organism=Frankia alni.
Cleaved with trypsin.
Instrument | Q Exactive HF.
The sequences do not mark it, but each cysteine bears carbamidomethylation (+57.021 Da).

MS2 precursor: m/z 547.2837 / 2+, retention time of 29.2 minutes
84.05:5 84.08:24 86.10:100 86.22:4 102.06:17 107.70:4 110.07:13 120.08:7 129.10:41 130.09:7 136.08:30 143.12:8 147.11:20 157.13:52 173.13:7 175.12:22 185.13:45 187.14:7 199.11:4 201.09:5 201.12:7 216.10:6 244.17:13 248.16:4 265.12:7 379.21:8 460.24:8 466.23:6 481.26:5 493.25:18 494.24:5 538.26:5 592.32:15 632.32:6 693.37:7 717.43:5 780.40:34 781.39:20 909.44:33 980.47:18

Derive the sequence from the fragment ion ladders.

Neutral precursor mass: 1092.553 Da, from m/z 547.2837 at charge 2+.

y ions read from the C-terminal end; the starting point is water plus a proton (19.018):
y1 175.12: +156.10 = R
y3 379.21: +204.09 = a gap that may be F + G (this step gives no order)
y4 493.25: +114.04 = N
y5 592.32: +99.07 = V
y6 693.37: +101.05 = T
y7 780.40: +87.03 = S
y8 909.44: +129.04 = E
y9 980.47: +71.03 = A
What is left from the last y ion to MH+: 113.09 = L/I

Reading, N- to C-terminus: LAESTVN<204.09>R (unresolved stretches are given as masses). Any L could be I.

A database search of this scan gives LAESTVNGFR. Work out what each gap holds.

204.09 = GF (calculated 204.090)
Calculated mass 1092.556 Da; observed 1092.553 Da.

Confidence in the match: very strong, 99%
Peaks accounted for: immonium L/I at 86.10, a2 at 157.13, b2 at 185.13, y7 at 780.40, y8 at 909.44, y1 at 175.12, y9 at 980.47, y4 at 493.25, immonium E at 102.06, y5 at 592.32, y3 at 379.21, y6 at 693.37, int TV at 201.12, int TV-CO at 173.13, immonium F at 120.08, int AE at 201.09, immonium E-H2O at 84.05